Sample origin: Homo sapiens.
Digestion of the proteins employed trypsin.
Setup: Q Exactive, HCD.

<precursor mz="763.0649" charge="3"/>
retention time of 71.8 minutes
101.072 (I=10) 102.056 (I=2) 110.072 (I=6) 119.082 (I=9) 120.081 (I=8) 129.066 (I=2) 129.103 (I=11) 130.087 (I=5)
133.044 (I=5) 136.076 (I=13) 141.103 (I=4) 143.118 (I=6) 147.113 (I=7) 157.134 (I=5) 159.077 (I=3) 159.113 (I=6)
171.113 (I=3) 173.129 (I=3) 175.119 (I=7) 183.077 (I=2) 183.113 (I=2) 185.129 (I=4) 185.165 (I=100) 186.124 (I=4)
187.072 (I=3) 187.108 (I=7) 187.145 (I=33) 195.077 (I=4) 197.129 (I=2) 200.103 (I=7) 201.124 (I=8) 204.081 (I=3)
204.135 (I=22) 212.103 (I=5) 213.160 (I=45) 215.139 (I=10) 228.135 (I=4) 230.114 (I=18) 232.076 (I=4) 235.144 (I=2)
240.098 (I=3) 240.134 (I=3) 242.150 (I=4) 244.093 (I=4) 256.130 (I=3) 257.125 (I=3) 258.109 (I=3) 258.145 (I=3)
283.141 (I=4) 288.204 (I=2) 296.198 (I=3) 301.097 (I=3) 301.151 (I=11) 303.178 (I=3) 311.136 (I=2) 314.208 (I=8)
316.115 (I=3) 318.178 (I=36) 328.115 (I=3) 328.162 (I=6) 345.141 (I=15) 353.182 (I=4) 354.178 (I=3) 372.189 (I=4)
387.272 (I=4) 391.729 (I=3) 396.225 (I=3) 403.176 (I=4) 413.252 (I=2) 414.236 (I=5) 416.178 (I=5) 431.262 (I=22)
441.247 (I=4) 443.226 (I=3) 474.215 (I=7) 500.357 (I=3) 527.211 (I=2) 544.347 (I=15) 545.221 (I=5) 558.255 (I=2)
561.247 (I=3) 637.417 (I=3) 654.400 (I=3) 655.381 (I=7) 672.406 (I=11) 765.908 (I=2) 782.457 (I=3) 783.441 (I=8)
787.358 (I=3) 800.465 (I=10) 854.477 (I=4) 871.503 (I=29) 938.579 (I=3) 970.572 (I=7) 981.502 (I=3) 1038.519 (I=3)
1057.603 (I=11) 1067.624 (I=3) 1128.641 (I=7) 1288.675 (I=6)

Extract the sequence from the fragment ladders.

Converting the precursor at m/z 763.0649 (3+) to neutral mass gives 2286.173 Da.

The y series goes from the C-terminus, and its starting value is water plus a proton (19.018):
y1 147.113: +128.095 = K
y2 204.135: +57.022 = G
y3 318.178: +114.043 = N
y4 431.262: +113.084 = L/I
y5 544.347: +113.085 = L/I
y6 672.406: +128.059 = Q
y7 800.465: +128.059 = Q
y8 871.503: +71.038 = A
y9 970.572: +99.069 = V
y10 1057.603: +87.031 = S
y11 1128.641: +71.038 = A
y12 1288.675: +160.034 = C(+57.02)
Step from the last y ion to MH+: 998.51 = a gap, left open

We read the b series from the N-terminus, starting from a proton (1.007):
b2 213.160: +212.153 = maybe L/I + V; order not shown
b3 314.208: +101.048 = T

b 314.208 plus y 1288.675 differs from the neutral mass plus two protons by 685.30 = a gap, left open

What the steps support is <212.153>T<685.30>C[+57.0215]ASVAQQLLNGK; they leave the rest open. L is written for L/I.

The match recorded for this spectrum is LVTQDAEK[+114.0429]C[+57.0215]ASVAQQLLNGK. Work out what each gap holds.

212.153 Da is LV, whose residues add up to 212.152.
685.30 Da is QDAEK[+114.0429], whose residues add up to 685.303.
Whole peptide: calculated 2286.164 Da, measured 2286.173.

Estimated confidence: almost certain
What each peak is: a2 = 185.165, b2 = 213.160, y3 = 318.178, y8 = 871.503, y4 = 431.262, y2 = 204.135, TQ internal = 230.114, TQD internal = 345.141, y5 = 544.347, y10 = 1057.603, y1-18 = 129.103, y3-17 = 301.151, y6 = 672.406, imm. Q = 101.072, y7 = 800.465, y7-17 = 783.441, VT internal = 201.124, b3 = 314.208, y1 = 147.113, y11 = 1128.641, y9 = 970.572, AQ internal = 200.103, K[+114.0429]C[+57.0215]A internal = 474.215, y2-17 = 187.108, y6-17 = 655.381, y12 = 1288.675, VA-28 internal = 143.118, AQQ internal = 328.162, imm. C(cam) = 133.044, TQDA internal = 416.178, y1-17 = 130.087, TQ-18 internal = 212.103, y4-17 = 414.236, AQQL internal = 441.247, y8-17 = 854.477, QD internal = 244.093, C[+57.0215]A internal = 232.076, EK[+114.0429] internal = 372.189, K[+114.0429]C[+57.0215] internal = 403.176, QL internal = 242.150, LN internal = 228.135, y2-18 = 186.124, VA internal = 171.113, VT-28 internal = 173.129, b3-18 = 296.198, K[+114.0429]C[+57.0215]AS internal = 561.247, DA internal = 187.072, C[+57.0215]A-28 internal = 204.081, ASV internal = 258.145, EK[+114.0429]-18 internal = 354.178, QQ internal = 257.125, AEK[+114.0429] internal = 443.226, ASV-18 internal = 240.134, DAE internal = 316.115, AS internal = 159.077, b8-18 = 981.502, y13^2 = 765.908, VT-18 internal = 183.113, DAEK[+114.0429] internal = 558.255, imm. E = 102.056, y4-18 = 413.252